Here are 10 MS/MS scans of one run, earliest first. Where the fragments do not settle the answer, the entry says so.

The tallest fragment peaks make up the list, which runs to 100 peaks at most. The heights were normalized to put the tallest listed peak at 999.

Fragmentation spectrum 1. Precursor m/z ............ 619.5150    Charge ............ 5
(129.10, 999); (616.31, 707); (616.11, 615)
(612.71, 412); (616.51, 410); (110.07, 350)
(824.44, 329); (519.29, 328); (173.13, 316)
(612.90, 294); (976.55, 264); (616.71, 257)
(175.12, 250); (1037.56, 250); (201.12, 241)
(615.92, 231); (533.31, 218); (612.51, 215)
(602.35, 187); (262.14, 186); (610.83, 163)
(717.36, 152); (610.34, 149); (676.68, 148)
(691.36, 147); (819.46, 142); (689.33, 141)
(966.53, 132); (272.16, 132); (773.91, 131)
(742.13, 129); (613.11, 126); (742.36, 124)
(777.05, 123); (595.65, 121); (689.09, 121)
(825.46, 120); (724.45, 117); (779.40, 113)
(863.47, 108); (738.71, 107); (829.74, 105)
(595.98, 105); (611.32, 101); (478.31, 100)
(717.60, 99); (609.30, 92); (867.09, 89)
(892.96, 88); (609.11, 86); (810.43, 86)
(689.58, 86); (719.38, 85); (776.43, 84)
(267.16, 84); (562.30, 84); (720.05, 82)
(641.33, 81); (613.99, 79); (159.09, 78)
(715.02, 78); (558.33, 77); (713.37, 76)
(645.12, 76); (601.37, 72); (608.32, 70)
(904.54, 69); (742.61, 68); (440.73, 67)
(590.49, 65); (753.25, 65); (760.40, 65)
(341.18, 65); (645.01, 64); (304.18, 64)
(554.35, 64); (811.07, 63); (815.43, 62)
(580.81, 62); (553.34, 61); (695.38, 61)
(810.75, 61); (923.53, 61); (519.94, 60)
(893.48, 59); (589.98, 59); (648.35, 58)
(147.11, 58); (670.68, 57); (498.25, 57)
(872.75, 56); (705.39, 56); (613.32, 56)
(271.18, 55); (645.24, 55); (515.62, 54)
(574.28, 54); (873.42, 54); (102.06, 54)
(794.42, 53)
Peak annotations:
  147.11 y1 +K
  533.31 y4 +TRE
  267.16 y4++
  717.36 y13++
  773.91 y14++ +L
  824.44 y15++ +T
  892.96 y16++ +H
  595.65 y16+++
  676.68 y18+++ +GW
  715.02 y19+++ +D
  738.71 y20+++ +A
  777.05 y21+++ +D
  829.74 y23+++ +GT
  872.75 y24+++ +E
  478.31 b4
  304.18 b5++ +E
  440.73 b8++ +GTD
  129.10 y1-H2O
  815.43 y15-H2O++
  615.92 parent-H2O^5
  616.11 parent-NH3^5
  102.06 immonium E
  110.07 immonium H
  159.09 immonium W
  616.31 parent-NH3^5 M+1
  616.51 parent-NH3^5 M+2
  616.71 parent-NH3^5 M+3
Proposed peptides:
1) KVIHEGTDADGWHTLTVRAEAGTDTREK [90%]
Formula: C131H209N41O46 | Theoretical neutral mass: 3092.5275 Da | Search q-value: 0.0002 | Neutral mass: 3092.539 Da
Likely also present: TVAFKASSALKD (2+), giving b2 201.12, y2 262.14, y7 691.36, b7 705.39, y8 819.46, b9 863.47, y9 966.53, b10 976.55, y10 1037.56

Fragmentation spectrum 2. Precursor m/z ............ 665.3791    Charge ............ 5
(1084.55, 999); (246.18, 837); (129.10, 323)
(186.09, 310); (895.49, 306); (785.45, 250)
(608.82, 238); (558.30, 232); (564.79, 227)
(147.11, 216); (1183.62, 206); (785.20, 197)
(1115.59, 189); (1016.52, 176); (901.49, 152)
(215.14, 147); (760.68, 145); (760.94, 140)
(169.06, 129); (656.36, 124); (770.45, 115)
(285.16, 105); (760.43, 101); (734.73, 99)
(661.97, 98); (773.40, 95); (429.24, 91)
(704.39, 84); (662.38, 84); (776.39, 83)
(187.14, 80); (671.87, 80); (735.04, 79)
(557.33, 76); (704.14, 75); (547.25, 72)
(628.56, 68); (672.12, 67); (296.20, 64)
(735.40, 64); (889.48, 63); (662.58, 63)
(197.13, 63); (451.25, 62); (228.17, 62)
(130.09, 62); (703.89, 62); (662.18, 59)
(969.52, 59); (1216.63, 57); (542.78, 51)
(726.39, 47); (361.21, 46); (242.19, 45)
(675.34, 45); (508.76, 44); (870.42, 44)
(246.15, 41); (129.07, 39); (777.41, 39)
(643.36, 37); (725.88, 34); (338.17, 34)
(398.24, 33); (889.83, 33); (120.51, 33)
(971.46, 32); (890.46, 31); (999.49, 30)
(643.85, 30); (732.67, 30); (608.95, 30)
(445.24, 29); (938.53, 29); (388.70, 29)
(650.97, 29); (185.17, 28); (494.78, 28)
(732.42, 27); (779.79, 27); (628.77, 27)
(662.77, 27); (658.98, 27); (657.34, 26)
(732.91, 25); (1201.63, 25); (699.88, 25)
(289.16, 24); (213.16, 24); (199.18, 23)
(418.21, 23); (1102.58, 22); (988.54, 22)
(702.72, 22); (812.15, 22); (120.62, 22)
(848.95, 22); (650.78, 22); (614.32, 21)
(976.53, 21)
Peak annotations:
  289.16 y3 +GGR
  418.21 y4 +E
  547.25 y5 +E
  675.34 y6 +K
  338.17 y6++
  776.39 y7 +T
  388.70 y7++
  889.48 y8 +L
  445.24 y8++
  988.54 y9 +V
  494.78 y9++
  725.88 y13++
  734.73 y19+++
  777.41 y20+++ +K
  895.49 y24+++
  186.09 b2 +GQ
  285.16 b3 +V
  398.24 b4 +I
  812.15 b22+++
  657.34 y6-H2O
  169.06 b2-NH3
  661.97 parent-NH3^5
  662.18 parent-NH3^5 M+1
  662.38 parent-NH3^5 M+2
  662.58 parent-NH3^5 M+3
  726.39 y13++ M+1
Proposed peptides:
1) GQVIIKPGTVKPHKNFKAEVYVLTKEEGGR [90%]
Formula: C151H248N42O42 | Theoretical neutral mass: 3321.8561 Da | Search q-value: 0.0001 | Neutral mass: 3321.859 Da
Likely also present: ITVDMGRPVDVK (2+), giving y1 147.11, b2 215.14, y2 246.18, y3 361.21, b4 429.24, y7 770.45, b7 773.40, y8 901.49, b9 969.52, y9 1016.52, b10 1084.55, y10 1115.59, b11 1183.62, y11 1216.63

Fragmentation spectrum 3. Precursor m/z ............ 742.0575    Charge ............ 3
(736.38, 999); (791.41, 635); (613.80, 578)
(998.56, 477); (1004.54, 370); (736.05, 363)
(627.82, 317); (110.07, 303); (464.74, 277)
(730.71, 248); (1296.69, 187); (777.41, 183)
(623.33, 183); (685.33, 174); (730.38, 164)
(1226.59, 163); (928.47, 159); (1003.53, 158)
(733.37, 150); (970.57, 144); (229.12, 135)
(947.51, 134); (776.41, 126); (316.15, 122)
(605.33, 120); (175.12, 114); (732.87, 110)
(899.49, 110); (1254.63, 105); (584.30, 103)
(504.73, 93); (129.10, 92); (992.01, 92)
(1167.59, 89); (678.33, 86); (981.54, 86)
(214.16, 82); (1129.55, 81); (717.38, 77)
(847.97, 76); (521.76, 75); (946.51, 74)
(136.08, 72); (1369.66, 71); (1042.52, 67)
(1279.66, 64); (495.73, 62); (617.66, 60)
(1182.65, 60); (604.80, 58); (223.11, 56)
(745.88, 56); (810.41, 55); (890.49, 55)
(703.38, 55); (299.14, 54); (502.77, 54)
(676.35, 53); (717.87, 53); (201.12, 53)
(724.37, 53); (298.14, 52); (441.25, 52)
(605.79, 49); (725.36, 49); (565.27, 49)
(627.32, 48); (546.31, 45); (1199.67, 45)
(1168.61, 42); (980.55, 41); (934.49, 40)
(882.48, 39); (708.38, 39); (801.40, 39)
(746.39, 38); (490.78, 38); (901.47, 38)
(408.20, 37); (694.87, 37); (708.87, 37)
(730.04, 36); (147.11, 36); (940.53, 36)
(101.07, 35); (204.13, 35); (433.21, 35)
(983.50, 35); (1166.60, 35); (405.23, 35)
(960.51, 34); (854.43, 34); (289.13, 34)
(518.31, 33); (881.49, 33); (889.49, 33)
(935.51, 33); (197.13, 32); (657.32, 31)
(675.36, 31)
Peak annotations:
  175.12 y1 +R
  405.23 y3 +VM
  518.31 y4 +I
  791.41 y7 +GES
  928.47 y8 +H
  464.74 y8++
  1042.52 y9 +N
  521.76 y9++
  1129.55 y10 +S
  565.27 y10++
  1226.59 y11 +P
  613.80 y11++
  934.49 y17++
  623.33 y17+++
  992.01 y18++ +D
  899.49 b8
  998.56 b9 +V
  1182.65 b11 +PS
  1296.69 b12 +N
  717.38 b13++ +H
  745.88 b14++ +G
  810.41 b15++ +E
  289.13 y2-NH3
  604.80 y11-H2O++
  983.50 y18-NH3++
  881.49 b8-H2O
  882.48 b8-NH3
  441.25 b8-H2O++
  980.55 b9-H2O
  981.54 b9-NH3
  490.78 b9-H2O++
  1279.66 b12-NH3
  708.87 b13-NH3++
  801.40 b15-H2O++
  901.47 b17-H2O++
  101.07 a1
  214.16 a2
  970.57 a9
  736.05 parent-H2O+++
  736.38 parent-NH3+++
  197.13 internal VP
  201.12 internal SI
  299.14 internal PSN
  110.07 immonium H
Proposed peptides:
1) QIDLRVSSVPSNHGESIVMR [99%]
Formula: C93H158N30O31S | Theoretical neutral mass: 2223.1430 Da | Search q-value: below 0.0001 | Neutral mass: 2223.151 Da
Likely also present: IDSYGGITERWGK (2+), giving y1 147.11, y2 204.13, b2 229.12, b3 316.15, y4 546.31, y5 675.36, y6 776.41, y7 889.49, y8 946.51, y9 1003.53

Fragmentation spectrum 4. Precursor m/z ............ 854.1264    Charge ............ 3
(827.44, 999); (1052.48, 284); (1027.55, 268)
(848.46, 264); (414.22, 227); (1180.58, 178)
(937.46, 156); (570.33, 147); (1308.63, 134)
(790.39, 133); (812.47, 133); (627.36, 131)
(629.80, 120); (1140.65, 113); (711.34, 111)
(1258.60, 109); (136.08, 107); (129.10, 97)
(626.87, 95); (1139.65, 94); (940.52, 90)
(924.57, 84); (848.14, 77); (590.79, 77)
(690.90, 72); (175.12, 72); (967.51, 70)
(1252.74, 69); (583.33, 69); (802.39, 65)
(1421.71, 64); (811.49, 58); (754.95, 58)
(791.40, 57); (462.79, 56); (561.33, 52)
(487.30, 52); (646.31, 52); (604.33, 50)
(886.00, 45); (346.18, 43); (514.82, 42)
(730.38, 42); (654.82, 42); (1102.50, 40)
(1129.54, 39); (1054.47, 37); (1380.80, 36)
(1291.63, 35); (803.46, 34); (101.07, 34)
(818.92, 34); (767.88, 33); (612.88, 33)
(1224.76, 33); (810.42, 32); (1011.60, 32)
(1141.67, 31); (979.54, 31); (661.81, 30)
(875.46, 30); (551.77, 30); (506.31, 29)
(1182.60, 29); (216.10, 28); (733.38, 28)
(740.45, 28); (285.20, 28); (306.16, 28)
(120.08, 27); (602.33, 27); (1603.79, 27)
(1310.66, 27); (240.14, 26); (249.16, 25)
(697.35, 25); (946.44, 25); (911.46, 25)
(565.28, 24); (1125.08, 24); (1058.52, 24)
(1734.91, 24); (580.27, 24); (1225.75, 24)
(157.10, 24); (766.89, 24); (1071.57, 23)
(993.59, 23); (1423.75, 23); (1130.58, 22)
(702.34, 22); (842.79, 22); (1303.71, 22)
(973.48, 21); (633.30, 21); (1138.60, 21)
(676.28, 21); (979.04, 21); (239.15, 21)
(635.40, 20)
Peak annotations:
  175.12 y1 +R
  306.16 y2 +M
  604.33 y5 +NAI
  733.38 y6 +E
  790.39 y7 +G
  937.46 y8 +F
  1052.48 y9 +D
  1180.58 y10 +K
  590.79 y10++
  1308.63 y11 +Q
  654.82 y11++
  1421.71 y12 +I
  818.92 y14++ +SQ
  875.46 y15++ +L
  967.51 y17++ +LA
  1138.60 y20++ +NLD
  285.20 b2 +KR
  627.36 b5 +NLD
  740.45 b6 +L
  811.49 b7 +A
  924.57 b8 +L
  462.79 b8++
  1011.60 b9 +S
  506.31 b9++
  1139.65 b10 +Q
  570.33 b10++
  1252.74 b11 +I
  626.87 b11++
  1380.80 b12 +Q
  690.90 b12++
  754.95 b13++ +K
  812.47 b14++ +D
  886.00 b15++ +F
  979.04 b17++ +GE
  1071.57 b19++ +NA
  1291.63 y11-NH3
  646.31 y11-NH3++
  766.89 y13-NH3++
  993.59 b9-H2O
  561.33 b10-H2O++
  803.46 b14-H2O++
  1027.55 b18-NH3++
  848.14 parent-H2O+++
  848.46 parent-NH3+++
  216.10 internal SQ
  101.07 immonium Q
  120.08 immonium F
  979.54 b17++ M+1
Proposed peptides:
1) KRNLDLALSQIQKDFGENAIMR [99%]
Formula: C110H186N34O34S | Theoretical neutral mass: 2559.3591 Da | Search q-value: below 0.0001 | Neutral mass: 2559.357 Da

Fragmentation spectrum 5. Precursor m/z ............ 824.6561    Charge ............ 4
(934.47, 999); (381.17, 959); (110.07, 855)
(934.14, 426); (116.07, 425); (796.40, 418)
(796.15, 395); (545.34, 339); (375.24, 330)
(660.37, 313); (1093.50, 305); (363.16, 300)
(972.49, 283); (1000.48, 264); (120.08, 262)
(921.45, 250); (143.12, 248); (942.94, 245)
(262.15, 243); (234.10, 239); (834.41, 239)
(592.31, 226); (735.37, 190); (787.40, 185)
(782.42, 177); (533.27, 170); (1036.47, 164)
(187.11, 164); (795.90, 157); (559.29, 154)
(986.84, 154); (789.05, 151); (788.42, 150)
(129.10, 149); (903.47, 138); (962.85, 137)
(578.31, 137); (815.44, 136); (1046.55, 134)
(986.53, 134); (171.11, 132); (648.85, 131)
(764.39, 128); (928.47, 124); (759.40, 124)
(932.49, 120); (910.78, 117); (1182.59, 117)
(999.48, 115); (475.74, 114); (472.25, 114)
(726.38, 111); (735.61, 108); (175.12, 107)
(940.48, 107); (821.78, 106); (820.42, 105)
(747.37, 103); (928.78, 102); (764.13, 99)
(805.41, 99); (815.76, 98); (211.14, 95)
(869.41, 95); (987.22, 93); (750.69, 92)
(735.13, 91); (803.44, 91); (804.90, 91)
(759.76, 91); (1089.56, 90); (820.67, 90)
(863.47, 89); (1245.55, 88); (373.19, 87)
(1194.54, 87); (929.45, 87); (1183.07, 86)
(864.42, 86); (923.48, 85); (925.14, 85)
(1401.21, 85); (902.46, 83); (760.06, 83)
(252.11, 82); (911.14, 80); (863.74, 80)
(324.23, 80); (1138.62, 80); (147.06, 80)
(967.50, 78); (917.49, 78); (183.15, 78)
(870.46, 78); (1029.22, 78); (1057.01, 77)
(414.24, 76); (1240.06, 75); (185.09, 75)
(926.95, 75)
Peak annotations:
  116.07 y1 +P
  187.11 y2 +A
  533.27 y10++
  804.90 y15++
  926.95 y17++ +ED
  1000.48 y18++ +F
  1057.01 y19++ +L
  750.69 y20+++ +H
  1240.06 y22++ +DN
  902.46 y24+++ +LL
  972.49 y26+++ +PL
  381.17 b3 +GWH
  932.49 b8
  1046.55 b9 +N
  592.31 b10++ +H
  648.85 b11++ +L
  795.90 y15-H2O++
  796.40 y15-NH3++
  1401.21 y25-NH3++
  363.16 b3-H2O
  324.23 internal PLL
  110.07 immonium H
  120.08 immonium F
  805.41 y15++ M+1
Proposed peptides:
1) GWHPLLLDNHLFEDISLDDAREHGKEAAP [90%]
Formula: C147H219N41O46 | Theoretical neutral mass: 3294.6058 Da | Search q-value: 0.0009 | Neutral mass: 3294.595 Da

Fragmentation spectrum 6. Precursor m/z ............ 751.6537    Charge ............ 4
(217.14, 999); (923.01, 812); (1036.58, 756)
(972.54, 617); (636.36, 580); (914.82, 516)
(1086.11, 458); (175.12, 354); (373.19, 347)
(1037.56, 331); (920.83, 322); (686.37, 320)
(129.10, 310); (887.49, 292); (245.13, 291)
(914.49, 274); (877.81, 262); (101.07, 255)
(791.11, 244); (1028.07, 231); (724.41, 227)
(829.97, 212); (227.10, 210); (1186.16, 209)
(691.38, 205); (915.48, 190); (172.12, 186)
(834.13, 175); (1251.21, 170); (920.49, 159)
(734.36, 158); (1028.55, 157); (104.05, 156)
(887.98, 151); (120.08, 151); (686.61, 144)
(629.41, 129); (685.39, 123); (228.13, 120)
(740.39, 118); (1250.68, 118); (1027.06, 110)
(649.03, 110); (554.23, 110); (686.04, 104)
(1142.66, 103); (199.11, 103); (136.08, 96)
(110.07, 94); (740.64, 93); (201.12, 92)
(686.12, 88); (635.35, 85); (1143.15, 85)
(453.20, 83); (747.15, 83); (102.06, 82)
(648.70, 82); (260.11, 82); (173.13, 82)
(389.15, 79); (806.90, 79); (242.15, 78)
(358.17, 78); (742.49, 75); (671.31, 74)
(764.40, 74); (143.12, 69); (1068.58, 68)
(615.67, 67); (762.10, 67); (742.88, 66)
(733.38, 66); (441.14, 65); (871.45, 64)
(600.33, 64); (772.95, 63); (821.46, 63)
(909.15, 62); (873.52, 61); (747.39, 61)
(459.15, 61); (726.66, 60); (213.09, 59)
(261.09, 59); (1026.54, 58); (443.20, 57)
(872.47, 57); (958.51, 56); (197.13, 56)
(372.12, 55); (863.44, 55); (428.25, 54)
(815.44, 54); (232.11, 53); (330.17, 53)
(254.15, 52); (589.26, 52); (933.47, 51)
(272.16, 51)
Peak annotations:
  175.12 y1 +R
  629.41 y6
  742.49 y7 +I
  873.52 y8 +M
  772.95 y15++
  829.97 y16++ +N
  887.49 y17++ +D
  923.01 y18++ +A
  615.67 y18+++
  972.54 y19++ +V
  648.70 y19+++
  1036.58 y20++ +Q
  691.38 y20+++
  1086.11 y21++ +V
  724.41 y21+++
  1142.66 y22++ +L
  762.10 y22+++
  1186.16 y23++ +S
  791.11 y23+++
  1250.68 y24++ +E
  834.13 y24+++
  877.81 y25+++ +M
  920.49 y26+++ +Q
  245.13 b2 +MI
  373.19 b3 +Q
  821.46 y16-NH3++
  914.49 y18-NH3++
  1028.07 y20-NH3++
  217.14 a2
  747.15 parent-H2O++++
  747.39 parent-NH3++++
  173.13 internal SL-CO
  201.12 internal SL
  228.13 internal VQ
  232.11 internal QM-CO
  242.15 internal IQ
  260.11 internal QM
  261.09 internal ME
  330.17 internal ESL
  389.15 internal QME
  101.07 immonium Q
  102.06 immonium E
  104.05 immonium M
  649.03 y19+++ M+1
Proposed peptides:
1) MIQMESLVQVADNTGARSAKMIGVIGKR [99%]
Formula: C126H223N39O39S3 | Theoretical neutral mass: 3002.5828 Da | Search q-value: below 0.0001 | Neutral mass: 3002.586 Da

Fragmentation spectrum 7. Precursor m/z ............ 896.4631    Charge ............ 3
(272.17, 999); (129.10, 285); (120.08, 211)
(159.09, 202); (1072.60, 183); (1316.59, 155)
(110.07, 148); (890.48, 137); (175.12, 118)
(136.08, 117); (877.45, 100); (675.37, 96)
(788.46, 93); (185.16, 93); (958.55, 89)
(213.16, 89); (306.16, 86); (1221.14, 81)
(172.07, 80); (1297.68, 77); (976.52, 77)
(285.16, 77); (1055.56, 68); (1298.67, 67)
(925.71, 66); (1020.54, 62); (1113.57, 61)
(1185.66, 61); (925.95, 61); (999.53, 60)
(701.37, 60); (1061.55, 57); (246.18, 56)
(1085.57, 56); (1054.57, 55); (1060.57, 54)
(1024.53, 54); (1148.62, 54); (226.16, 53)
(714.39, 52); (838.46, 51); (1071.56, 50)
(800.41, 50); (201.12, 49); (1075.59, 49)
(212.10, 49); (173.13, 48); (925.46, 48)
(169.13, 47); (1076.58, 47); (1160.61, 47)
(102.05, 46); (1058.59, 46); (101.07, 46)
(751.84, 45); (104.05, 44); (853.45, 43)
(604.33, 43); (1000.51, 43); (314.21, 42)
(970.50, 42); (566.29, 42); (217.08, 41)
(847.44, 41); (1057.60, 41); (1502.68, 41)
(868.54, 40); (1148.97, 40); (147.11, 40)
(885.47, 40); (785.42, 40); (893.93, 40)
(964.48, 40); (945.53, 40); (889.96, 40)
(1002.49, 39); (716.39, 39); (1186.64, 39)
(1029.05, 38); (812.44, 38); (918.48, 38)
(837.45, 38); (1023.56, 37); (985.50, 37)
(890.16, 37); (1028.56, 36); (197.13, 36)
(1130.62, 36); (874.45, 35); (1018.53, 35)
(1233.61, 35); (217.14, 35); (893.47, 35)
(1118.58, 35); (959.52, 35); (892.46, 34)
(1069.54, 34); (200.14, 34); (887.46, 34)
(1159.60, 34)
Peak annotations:
  147.11 y1 +K
  604.33 y5
  675.37 y6 +A
  788.46 y7 +I
  958.55 y9 +GL
  1072.60 y10 +N
  1185.66 y11 +I
  1085.57 y19++
  217.08 b2 +DT
  1316.59 b11
  1502.68 b12 +W
  751.84 b12++
  129.10 y1-H2O
  1055.56 y10-NH3
  976.52 y17-H2O++
  1076.58 y19-H2O++
  101.07 immonium Q
  102.05 immonium E
  159.09 immonium W
Proposed peptides:
1) DTDWSLRQNAEWINGLIAAEKEK [90%]
Formula: C118H183N33O39 | Theoretical neutral mass: 2686.3351 Da | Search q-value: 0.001 | Neutral mass: 2686.367 Da

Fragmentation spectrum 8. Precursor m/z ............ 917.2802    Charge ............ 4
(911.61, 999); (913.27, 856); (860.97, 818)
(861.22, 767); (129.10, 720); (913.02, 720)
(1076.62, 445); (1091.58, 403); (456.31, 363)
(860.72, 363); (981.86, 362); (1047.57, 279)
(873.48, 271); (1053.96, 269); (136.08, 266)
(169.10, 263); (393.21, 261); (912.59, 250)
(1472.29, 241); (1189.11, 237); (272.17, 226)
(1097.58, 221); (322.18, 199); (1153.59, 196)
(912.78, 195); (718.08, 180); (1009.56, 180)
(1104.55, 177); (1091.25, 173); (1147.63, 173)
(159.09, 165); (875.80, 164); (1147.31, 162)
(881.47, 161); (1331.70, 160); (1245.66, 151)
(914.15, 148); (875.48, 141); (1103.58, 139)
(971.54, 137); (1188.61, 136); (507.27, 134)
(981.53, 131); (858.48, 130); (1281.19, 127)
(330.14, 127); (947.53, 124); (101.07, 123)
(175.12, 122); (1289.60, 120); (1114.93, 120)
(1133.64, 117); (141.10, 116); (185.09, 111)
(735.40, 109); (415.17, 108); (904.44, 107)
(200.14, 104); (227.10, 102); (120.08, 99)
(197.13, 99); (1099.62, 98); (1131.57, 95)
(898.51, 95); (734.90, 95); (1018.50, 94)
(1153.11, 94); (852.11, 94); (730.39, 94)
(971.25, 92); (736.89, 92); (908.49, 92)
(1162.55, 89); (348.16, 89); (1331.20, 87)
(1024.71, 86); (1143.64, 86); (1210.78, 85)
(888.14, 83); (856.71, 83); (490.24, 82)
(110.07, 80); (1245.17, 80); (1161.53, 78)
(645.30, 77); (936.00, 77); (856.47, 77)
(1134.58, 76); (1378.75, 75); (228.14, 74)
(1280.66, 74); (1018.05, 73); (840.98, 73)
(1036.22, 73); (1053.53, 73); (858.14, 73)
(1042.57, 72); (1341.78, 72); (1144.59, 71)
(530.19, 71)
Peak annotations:
  175.12 y1 +R
  911.61 y8
  456.31 y8++
  1024.71 y9 +L
  1341.78 y12 +MDA
  840.98 y15++ +PEI
  1053.96 y29+++
  1099.62 y30+++ +H
  228.14 b2 +QV
  507.27 b5 +AAH
  881.47 b25+++
  490.24 b5-NH3
  101.07 a1
  200.14 a2
  912.78 parent-H2O++++
  913.02 parent-NH3++++
  110.07 immonium H
  913.27 parent-NH3++++ M+1
Proposed peptides:
1) QVAAHPDAVALIVRSEKVTPEIMDALPSLKLVVR [60%]
2) none of these [40%]
Neutral mass: 3665.092 Da

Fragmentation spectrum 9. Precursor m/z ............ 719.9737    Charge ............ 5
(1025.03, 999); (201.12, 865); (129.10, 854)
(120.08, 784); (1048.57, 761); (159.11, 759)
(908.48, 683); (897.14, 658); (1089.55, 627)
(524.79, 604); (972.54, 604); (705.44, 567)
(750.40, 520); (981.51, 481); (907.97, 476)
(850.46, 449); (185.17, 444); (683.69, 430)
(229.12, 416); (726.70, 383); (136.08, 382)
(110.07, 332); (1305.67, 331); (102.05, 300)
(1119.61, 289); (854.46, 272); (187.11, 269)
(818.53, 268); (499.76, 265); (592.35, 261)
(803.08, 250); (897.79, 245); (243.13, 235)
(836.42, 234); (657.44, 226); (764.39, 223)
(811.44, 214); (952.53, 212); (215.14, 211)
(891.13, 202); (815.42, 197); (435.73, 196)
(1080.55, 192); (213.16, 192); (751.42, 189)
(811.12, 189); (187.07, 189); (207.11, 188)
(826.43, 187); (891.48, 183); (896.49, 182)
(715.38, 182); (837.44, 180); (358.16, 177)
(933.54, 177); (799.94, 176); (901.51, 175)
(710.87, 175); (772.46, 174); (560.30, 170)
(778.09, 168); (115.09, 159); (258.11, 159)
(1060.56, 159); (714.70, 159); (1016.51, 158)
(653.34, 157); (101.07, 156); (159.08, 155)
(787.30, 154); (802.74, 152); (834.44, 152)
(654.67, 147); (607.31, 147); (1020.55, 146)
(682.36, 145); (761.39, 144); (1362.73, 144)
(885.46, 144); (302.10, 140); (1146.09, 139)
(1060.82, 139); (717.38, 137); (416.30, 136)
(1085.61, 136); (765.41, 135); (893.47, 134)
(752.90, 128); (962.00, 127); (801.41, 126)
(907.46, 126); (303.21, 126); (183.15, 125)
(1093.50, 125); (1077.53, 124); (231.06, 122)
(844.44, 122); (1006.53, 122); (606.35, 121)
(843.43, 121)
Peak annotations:
  303.21 y2 +RK
  416.30 y3 +I
  657.44 y5 +QI
  772.46 y6 +D
  901.51 y7 +E
  972.54 y8 +A
  1362.73 y11 +NYI
  750.40 y12++ +H
  799.94 y13++ +V
  850.46 y14++ +T
  907.97 y15++ +D
  981.51 y16++ +F
  654.67 y16+++
  1025.03 y17++ +S
  683.69 y17+++
  1089.55 y18++ +E
  726.70 y18+++
  1146.09 y19++ +L
  764.39 y19+++
  802.74 y20+++ +D
  213.16 b2 +VI
  592.35 b5 +LHE
  705.44 b6 +L
  933.54 b8 +LD
  1048.57 b9 +D
  524.79 b9++
  1119.61 b10 +A
  560.30 b10++
  1305.67 b12 +AD
  653.34 b12++
  129.10 y1-H2O
  1016.51 y17-NH3++
  1080.55 y18-H2O++
  765.41 b14-H2O++
  185.17 a2
  159.08 internal DA-CO
  187.07 internal DA
  201.12 internal TV
  215.14 internal EL-CO
  229.12 internal LD
  231.06 internal DD
  243.13 internal EL
  258.11 internal DAA
  302.10 internal DDA
  358.16 internal DLE
  101.07 immonium Q
  102.05 immonium E
  110.07 immonium H
  120.08 immonium F
  136.08 immonium Y
  908.48 y15++ M+1
Proposed peptides:
1) VILHELLDDAADLESFDTVHNYIAEDQIIRK [99%]
Formula: C160H251N41O53 | Theoretical neutral mass: 3594.8206 Da | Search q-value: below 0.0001 | Neutral mass: 3594.832 Da

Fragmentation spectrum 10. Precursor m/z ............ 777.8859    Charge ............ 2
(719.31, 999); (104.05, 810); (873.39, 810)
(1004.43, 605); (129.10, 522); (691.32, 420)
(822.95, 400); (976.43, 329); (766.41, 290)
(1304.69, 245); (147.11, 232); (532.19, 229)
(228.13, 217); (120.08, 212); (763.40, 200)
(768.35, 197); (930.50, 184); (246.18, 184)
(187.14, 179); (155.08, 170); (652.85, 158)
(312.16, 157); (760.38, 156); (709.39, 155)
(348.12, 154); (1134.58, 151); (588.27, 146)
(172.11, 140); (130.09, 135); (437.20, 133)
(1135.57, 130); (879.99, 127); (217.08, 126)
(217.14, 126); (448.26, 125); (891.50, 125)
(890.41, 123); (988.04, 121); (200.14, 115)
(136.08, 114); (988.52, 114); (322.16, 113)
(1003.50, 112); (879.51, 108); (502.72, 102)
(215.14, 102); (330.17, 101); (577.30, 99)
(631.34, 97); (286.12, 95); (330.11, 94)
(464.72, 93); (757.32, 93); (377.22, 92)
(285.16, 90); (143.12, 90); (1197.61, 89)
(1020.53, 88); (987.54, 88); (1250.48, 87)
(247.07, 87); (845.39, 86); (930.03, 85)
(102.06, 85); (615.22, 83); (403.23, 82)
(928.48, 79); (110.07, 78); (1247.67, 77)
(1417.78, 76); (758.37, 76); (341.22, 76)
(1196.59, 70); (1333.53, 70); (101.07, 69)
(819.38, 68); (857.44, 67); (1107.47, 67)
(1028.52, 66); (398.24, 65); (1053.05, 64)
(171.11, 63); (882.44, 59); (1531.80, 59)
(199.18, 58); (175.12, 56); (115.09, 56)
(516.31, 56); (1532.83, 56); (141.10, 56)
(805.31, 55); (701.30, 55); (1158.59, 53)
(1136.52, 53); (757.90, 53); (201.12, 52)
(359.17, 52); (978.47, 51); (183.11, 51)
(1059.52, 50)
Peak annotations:
  147.11 y1 +K
  768.35 y6
  1028.52 y8 +FI
  1196.59 y10 +PA
  359.17 b3 +MIN
  129.10 y1-H2O
  130.09 y1-NH3
  217.14 a2
  104.05 immonium M
  120.08 immonium F
  1197.61 y10 M+1
Proposed peptides:
1) MINPAFIPDDFFK [90%]
Formula: C75H107N15O19S | Theoretical neutral mass: 1553.7588 Da | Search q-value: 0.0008 | Neutral mass: 1553.757 Da
Likely also present: SGARESMPGMMDTILNLGLNEKSVEAMVK (4+), giving y2 246.18, y3 377.22, y4 448.26, y5 577.30, b6 588.27, b7 719.31, y7 763.40, b9 873.39, y8 891.50, b10 1004.43, y10 1134.58, y11 1247.67, y12 1304.69, y13 1417.78

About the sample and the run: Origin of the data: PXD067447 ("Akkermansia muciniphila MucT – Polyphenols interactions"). Origin (species): Akkermansia muciniphila ATCC BAA-835. Conditions of this sample: strain: MucT (ATCC BAA-835); material: cells; medium: basal medium; treatment: vehicle control; time: 12 h. The proteins were cleaved with trypsin. Acquisition details: instrument Orbitrap Exploris 480, fragmentation HCD.